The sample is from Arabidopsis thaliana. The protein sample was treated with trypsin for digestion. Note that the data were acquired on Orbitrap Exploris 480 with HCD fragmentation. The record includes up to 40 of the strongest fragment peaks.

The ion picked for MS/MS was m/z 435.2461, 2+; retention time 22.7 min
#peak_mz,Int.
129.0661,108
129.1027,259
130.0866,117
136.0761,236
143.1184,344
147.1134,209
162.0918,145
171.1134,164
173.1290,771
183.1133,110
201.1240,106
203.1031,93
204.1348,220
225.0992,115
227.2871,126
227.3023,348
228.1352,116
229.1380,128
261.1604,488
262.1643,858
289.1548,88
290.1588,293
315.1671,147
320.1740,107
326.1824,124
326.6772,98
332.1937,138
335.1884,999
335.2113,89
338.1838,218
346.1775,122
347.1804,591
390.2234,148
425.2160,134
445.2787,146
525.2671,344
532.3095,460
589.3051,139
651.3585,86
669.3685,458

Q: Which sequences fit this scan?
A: SLHSLQGK (confidence 99%)

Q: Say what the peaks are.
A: y1-H2O at 129.1027, y1-NH3 at 130.0866, y1 at 147.1134, a2 at 173.1290, b2-H2O at 183.1133, b2 at 201.1240, y2 at 204.1348, int(HS) at 225.0992, y3-NH3 at 315.1671, b3-H2O at 320.1740, y6-H2O++ at 326.1824, y6-NH3++ at 326.6772, y3 at 332.1937, y6++ at 335.1884, b3 at 338.1838, b4 at 425.2160, y4 at 445.2787, y5 at 532.3095, y6-H2O at 651.3585, y6 at 669.3685

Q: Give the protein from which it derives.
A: Similarity to chromosome condensation protein (Q9FHQ7), residues 581 to 588; the same sequence is also encoded elsewhere (other genes: 6).

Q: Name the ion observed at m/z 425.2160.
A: The ion at m/z 425.2160 is b4, corresponding to the first 4 residues (SLHS), charge 1+.